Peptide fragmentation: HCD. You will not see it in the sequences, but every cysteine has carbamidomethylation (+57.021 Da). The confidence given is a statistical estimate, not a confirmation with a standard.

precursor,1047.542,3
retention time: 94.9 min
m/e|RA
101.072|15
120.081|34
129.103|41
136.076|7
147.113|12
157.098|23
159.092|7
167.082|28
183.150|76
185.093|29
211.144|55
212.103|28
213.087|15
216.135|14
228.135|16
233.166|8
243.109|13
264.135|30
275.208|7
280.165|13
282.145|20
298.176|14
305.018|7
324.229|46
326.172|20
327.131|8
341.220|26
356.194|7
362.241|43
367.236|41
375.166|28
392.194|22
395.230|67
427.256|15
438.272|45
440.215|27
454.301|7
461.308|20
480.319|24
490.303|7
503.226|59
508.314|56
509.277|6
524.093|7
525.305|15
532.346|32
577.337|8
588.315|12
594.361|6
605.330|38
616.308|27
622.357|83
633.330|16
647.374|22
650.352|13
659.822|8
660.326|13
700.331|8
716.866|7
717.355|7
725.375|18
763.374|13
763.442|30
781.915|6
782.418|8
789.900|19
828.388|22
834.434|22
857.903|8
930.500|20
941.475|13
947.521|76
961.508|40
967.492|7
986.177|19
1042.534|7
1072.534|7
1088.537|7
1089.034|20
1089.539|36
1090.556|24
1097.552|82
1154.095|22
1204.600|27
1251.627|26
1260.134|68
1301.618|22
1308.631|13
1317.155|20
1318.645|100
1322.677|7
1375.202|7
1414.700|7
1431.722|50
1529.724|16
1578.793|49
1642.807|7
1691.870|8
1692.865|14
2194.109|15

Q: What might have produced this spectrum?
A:
1. PSPILNPDIPYNQLFINNEWQDAVSKK (confidence 0.99)

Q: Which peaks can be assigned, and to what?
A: 147.11 y1; 275.21 y2; 362.24 y3; 461.31 y4; 532.35 y5; 647.37 y6; 961.51 y8; 1090.56 y9; 1204.60 y10; 1318.65 y11; 659.82 y11^2; 1431.72 y12; 1578.79 y13; 789.90 y13^2; 1691.87 y14; 967.49 y16^2; 2194.11 y18; 1097.55 y18^2; 1154.10 y19^2; 1260.13 y21^2; 1317.16 y22^2; 986.18 y25^3; 185.09 b2; 282.15 b3; 395.23 b4; 508.31 b5; 622.36 b6; 834.43 b8; 947.52 b9; 129.10 y1-H2O; 1301.62 y11-NH3; 1414.70 y12-NH3; 1088.54 y18-H2O^2; 1089.03 y18-NH3^2; 1251.63 y21-NH3^2; 1308.63 y22-NH3^2; 167.08 b2-H2O; 264.14 b3-H2O; 490.30 b5-H2O; 605.33 b6-NH3; 930.50 b9-NH3; 1692.87 b15-NH3; 157.10 a2; 367.24 a4; 480.32 a5; 594.36 a6; 183.15 internal-PI-CO; 211.14 internal-PI; 212.10 internal-NP; 213.09 internal-PD; 216.14 internal-SK; 228.14 internal-LN; 243.11 internal-NQ; 280.17 internal-SPI-H2O; 298.18 internal-SPI; 324.23 internal-PIL; 326.17 internal-PDI; 327.13 internal-NPD; 341.22 internal-ILN; 356.19 internal-NQL; 375.17 internal-PYN; 438.27 internal-PILN; 440.22 internal-LNPD; 503.23 internal-PYNQ; 616.31 internal-PYNQL; 650.35 internal-PILNPD; 700.33 internal-PDIPYN; 763.37 internal-PYNQLF; 101.07 imm Q; 120.08 imm F; 136.08 imm Y; 159.09 imm W; 660.33 y11^2 13C; 1089.54 y18-NH3^2 13C